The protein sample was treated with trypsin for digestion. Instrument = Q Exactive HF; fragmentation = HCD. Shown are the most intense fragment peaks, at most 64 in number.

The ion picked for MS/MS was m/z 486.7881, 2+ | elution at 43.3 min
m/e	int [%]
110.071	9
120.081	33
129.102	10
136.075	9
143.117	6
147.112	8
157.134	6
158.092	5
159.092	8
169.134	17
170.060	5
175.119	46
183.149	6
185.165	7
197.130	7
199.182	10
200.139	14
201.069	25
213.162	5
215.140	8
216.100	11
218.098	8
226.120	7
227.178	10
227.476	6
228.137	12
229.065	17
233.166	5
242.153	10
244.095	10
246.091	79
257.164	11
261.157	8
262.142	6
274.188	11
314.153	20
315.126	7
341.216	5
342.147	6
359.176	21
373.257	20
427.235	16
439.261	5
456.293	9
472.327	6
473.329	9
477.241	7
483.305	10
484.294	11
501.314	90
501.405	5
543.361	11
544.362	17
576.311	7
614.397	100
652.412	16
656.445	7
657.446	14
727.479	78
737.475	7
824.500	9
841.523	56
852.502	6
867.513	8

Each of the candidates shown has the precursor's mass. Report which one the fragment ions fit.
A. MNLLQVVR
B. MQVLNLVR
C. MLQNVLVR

Selected: A, MNLLQVVR. Number of matched b and y ions: 9 for A, 6 for B and 3 for C.

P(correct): 99%
Peak labels: 175.12 y1 | 274.19 y2 | 373.26 y3 | 501.31 y4 | 614.40 y5 | 727.48 y6 | 841.52 y7 | 246.09 b2 | 359.18 b3 | 158.09 y1-17 | 257.16 y2-17 | 483.31 y4-18 | 484.29 y4-17 | 824.50 y7-17 | 229.07 b2-17 | 342.15 b3-17 | 218.10 a2 | 199.18 int(LL-28) | 227.18 int(LL) | 341.22 int(NLL)